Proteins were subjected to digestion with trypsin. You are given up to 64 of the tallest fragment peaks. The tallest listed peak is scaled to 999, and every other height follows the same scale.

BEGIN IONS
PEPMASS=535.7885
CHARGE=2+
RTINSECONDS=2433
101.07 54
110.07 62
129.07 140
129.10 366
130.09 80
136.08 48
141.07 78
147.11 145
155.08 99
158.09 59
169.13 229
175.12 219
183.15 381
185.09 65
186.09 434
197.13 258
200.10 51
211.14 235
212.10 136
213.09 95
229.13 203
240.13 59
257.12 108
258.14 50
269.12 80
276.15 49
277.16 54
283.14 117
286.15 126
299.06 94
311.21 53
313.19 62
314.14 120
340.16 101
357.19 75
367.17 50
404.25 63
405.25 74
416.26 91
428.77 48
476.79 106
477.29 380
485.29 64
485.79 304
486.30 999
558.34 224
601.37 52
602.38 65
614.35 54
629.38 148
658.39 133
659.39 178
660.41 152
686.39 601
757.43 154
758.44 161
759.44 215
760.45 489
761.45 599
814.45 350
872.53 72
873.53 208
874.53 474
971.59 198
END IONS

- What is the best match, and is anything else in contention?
  #1 AGGAGAGAAAGALR [near certain]

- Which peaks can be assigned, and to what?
  a2 101.07
b2 129.07
a3 158.09
y1 175.12
b3 186.09
int(AGA) 200.10
a4 229.13
b4 257.12
a5 286.15
b5 314.14
b6-H2O 367.17
y4 416.26
y6 558.34
y7 629.38
y8 686.39
y9 757.43
y10 814.45

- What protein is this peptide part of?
  Ryanodine receptor 1 (Ryr1, E9PZQ0), residues 4340 to 4353.

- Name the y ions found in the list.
  y1, y4, y6, y7, y8, y9 and y10.

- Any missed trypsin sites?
  None were missed.

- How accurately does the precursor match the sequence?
  By calculation the m/z is 535.7887, which means an error of -0.4 ppm.